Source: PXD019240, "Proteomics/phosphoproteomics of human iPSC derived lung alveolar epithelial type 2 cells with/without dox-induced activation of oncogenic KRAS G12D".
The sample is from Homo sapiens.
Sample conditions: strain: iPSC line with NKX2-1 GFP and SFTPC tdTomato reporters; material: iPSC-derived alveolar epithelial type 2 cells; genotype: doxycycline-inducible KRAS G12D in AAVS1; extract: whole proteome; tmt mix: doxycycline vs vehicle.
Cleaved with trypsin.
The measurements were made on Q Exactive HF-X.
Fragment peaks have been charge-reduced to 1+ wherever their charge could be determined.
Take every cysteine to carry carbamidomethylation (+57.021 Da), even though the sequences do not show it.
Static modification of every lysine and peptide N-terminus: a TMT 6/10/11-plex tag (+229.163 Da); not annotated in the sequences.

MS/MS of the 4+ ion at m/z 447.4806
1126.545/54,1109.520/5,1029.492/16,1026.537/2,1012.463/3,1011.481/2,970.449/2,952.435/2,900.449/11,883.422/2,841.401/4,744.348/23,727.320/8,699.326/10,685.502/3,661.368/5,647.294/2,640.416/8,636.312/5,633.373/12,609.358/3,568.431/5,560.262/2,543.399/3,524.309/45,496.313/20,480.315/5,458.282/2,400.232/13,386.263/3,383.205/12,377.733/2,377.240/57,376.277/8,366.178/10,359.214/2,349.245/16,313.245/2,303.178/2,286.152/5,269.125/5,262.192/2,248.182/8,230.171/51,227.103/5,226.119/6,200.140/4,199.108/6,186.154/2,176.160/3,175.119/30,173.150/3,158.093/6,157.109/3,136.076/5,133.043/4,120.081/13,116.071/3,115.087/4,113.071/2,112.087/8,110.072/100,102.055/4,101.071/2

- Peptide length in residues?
  It has 12 residues.

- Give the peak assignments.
  175.119: y1, 303.178: y2, 400.232: y3, 560.262: y4, 647.294: y5, 744.348: y6, 900.449: y7, 1029.492: y8, 1126.545: y9, 377.240: b1, 524.309: b2, 661.368: b3, 157.109: y1-H2O, 158.093: y1-NH3, 286.152: y2-NH3, 383.205: y3-NH3, 727.320: y6-NH3, 883.422: y7-NH3, 1011.481: y8-H2O, 1012.463: y8-NH3, 1109.520: y9-NH3, 1026.537: b6-NH3, 349.245: a1, 496.313: a2, 633.373: a3, 199.108: internal PE-CO, 226.119: internal PQ, 227.103: internal PE, 101.071: imm(Q), 102.055: imm(E), 110.072: imm(H), 112.087: imm(R-NH3), 120.081: imm(F), 133.043: imm(C(cam)), 230.171: intact tag

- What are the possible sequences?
  * FFHPERPSCPQR (confident, 99%)

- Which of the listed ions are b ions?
  b1, b2 and b3.

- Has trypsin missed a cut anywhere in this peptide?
  No missed sites.